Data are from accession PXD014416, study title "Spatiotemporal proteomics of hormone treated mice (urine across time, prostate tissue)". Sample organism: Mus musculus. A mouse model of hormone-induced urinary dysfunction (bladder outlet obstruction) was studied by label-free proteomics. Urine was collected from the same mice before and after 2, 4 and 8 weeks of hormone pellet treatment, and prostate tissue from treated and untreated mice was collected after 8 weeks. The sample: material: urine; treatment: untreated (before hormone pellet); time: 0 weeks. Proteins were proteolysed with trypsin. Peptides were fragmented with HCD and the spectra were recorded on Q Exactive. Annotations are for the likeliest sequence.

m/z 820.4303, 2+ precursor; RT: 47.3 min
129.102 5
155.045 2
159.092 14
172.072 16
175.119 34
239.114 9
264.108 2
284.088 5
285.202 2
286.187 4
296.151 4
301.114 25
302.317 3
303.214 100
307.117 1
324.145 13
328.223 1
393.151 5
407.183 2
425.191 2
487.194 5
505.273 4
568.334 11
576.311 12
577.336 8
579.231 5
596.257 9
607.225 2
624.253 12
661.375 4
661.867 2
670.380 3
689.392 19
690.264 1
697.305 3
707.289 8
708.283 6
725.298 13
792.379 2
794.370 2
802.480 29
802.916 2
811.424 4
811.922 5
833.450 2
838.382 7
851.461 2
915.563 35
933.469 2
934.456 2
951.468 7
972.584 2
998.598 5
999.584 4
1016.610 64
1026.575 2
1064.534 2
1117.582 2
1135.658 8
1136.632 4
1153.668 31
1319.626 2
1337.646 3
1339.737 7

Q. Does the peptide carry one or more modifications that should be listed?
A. Modifications to report: none.

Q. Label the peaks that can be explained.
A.
y2	303.214
y9	1016.610
y8	915.563
y1	175.119
y10	1153.668
y7	802.480
b3	301.114
y6	689.392
b2	172.072
immonium W	159.092
b6	725.298
internal WH	324.145
b5	624.253
y5	576.311
y10-H2O^2	568.334
a5	596.257
internal HT	239.114
b6-H2O	707.289
y10^2	577.336
y10-H2O	1135.658
b8	951.468
b7	838.382
y11	1339.737
b3-NH3	284.088
precursor-NH3^2	811.922
y9-H2O	998.598
b4	487.194
y9-NH3	999.584
precursor-H2O^2	811.424
y10-NH3	1136.632
internal WH-CO	296.151
y4	505.273
y2-NH3	286.187
y11-H2O^2	661.375
a6	697.305
y11^2	670.380
b12	1337.646
internal WHT	425.191
b5-NH3	607.225
b12-H2O	1319.626
b10-H2O	1117.582
y11-NH3^2	661.867
internal WHT-H2O	407.183
b2-NH3	155.045
y2-H2O	285.202
internal TII	328.223

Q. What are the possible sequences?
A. NGEWHTIILASDKR (0.99)

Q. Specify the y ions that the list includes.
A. y1, y2, y4, y5, y6, y7, y8, y9, y10 and y11.

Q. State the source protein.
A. Major urinary protein 11 (Mup11, P04938), residues 35 to 48 (not unique: other genes encoding it, 15).

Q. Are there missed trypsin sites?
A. No cut occurred after K13, so the count is 1.